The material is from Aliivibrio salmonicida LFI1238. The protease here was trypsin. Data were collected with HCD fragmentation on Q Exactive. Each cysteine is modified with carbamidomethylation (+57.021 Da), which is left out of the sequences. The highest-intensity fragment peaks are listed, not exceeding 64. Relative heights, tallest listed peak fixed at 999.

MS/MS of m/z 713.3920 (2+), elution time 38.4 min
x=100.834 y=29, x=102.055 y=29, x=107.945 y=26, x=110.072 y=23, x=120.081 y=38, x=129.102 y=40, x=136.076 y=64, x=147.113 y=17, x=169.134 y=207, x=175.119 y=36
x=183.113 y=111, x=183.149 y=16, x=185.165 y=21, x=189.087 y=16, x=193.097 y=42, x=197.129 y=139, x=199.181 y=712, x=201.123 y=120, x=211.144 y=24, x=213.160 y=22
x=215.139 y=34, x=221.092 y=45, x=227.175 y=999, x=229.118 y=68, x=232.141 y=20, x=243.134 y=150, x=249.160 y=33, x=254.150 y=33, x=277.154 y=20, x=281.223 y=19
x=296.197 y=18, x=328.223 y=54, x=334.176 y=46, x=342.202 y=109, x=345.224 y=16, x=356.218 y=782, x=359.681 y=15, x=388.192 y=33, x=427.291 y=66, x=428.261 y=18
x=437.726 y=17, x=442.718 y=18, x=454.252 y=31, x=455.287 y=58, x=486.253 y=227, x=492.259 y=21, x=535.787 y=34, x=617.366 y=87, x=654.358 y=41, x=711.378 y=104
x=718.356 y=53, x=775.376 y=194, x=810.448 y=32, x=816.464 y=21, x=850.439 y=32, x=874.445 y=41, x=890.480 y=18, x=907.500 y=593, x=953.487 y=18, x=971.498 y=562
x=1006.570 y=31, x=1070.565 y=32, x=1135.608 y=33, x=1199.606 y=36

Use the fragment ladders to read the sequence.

With m/z 713.3920 and charge 2+, the precursor has a neutral mass of 1424.769 Da.

y series, C-terminal end first, starting from the mass of water plus a proton (19.018):
y1 175.119: +156.101 = R
y2 232.141: +57.022 = G
y3 345.224: +113.083 = L/I
y4 492.259: +147.035 = M(+15.99)
y6 718.356: +226.097 = possibly E + P
y7 775.376: +57.020 = G
y8 874.445: +99.069 = V
y9 971.498: +97.053 = P
y10 1070.565: +99.067 = V
y11 1199.606: +129.041 = E
Last y ion to whole peptide (MH+): 226.17 = a gap consistent with L/I + L/I

Starting from a proton (1.007), the b series reads from the N-terminus:
b2 227.175: +226.168 = a gap consistent with L/I + L/I
b3 356.218: +129.043 = E
b4 455.287: +99.069 = V

Partial sequence: (226.168 Da)EVPVG(226.097 Da)M(+15.99)LGR. L stands for leucine or isoleucine, which have the same mass.

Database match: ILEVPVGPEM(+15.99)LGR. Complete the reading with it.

226.168: IL, 226.168 by calculation
226.097: PE, 226.095 by calculation
The peptide's calculated mass is 1424.770 Da.

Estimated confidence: secure
Identified fragments:
| m/z | ion |
|---|---|
| 102.055 | immonium E |
| 169.134 | VP-CO internal |
| 175.119 | y1 |
| 197.129 | VP internal |
| 199.181 | a2 |
| 201.123 | EV-CO internal |
| 215.139 | LE-CO internal |
| 227.175 | b2 |
| 229.118 | EV internal |
| 232.141 | y2 |
| 243.134 | LE internal |
| 254.150 | PVG internal |
| 296.197 | VPV internal |
| 328.223 | a3 |
| 342.202 | LEV internal |
| 345.224 | y3 |
| 356.218 | b3 |
| 359.681 | y6 2+ |
| 388.192 | y7 2+ |
| 427.291 | a4 |
| 428.261 | y4-CH4SO |
| 437.726 | y8 2+ |
| 454.252 | y9-CH4SO 2+ |
| 455.287 | b4 |
| 486.253 | y9 2+ |
| 492.259 | y4 |
| 535.787 | y10 2+ |
| 654.358 | y6-CH4SO |
| 711.378 | y7-CH4SO |
| 718.356 | y6 |
| 775.376 | y7 |
| 810.448 | y8-CH4SO |
| 874.445 | y8 |
| 907.500 | y9-CH4SO |
| 953.487 | y9-H2O |
| 971.498 | y9 |
| 1006.570 | y10-CH4SO |
| 1070.565 | y10 |
| 1135.608 | y11-CH4SO |
| 1199.606 | y11 |